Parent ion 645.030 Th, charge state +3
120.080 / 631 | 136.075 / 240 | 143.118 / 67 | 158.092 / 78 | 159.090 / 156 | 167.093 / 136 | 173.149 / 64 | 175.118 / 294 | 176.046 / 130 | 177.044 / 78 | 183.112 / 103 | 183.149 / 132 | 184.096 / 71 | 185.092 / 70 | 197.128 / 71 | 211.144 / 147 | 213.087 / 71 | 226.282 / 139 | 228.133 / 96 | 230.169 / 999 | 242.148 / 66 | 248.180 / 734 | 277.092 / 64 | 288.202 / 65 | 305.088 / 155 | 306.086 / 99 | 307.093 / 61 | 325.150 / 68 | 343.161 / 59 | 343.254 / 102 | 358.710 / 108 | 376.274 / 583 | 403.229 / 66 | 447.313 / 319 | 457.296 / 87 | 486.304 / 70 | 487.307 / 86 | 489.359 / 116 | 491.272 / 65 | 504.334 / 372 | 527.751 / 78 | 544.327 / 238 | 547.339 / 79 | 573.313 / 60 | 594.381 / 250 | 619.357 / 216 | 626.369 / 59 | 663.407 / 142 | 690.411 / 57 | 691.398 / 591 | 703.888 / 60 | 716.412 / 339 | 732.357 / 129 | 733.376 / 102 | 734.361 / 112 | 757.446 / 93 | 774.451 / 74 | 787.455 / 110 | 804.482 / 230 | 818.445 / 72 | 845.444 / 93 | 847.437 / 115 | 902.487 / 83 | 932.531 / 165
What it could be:
* (tmt)-LNSFIQVDAPDQK(tmt) (prob. 0.99)
PTMs: a TMT 6/10/11-plex tag on the N-terminus and a TMT 6/10/11-plex tag on K13; Chemical formula: C81[13C]8H143N19[15N]2O26; Bond coverage: 12 of 12; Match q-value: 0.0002; Source protein: Adenomatous polyposis coli protein (APC, P25054); Protein positions: 2722-2734; Organism: Homo sapiens; Observed mass: 1932.068 Da; Order not fixed by the main ion series: none
Matched peaks: imm F = 120.080; cleaved tag = 230.169; QVD internal = 343.161; b1+ = 343.254; y4++ = 358.710; y1+ = 376.274; b2+ = 457.296; y2-NH3+ = 487.307; y2+ = 504.334; b3+ = 544.327; y3+ = 619.357; b4+ = 691.398; y4+ = 716.412; y5+ = 787.455; b5+ = 804.482; y6+ = 902.487; b6+ = 932.531

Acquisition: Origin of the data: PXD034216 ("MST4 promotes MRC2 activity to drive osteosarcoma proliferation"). Species of origin: Homo sapiens. Experimental condition: strain: SaOS-2; material: osteosarcoma cells; tmt mix: MST4 overexpression and empty vector control, three replicates each. The sample was digested using trypsin. How were the spectra acquired? On Orbitrap Fusion, using HCD.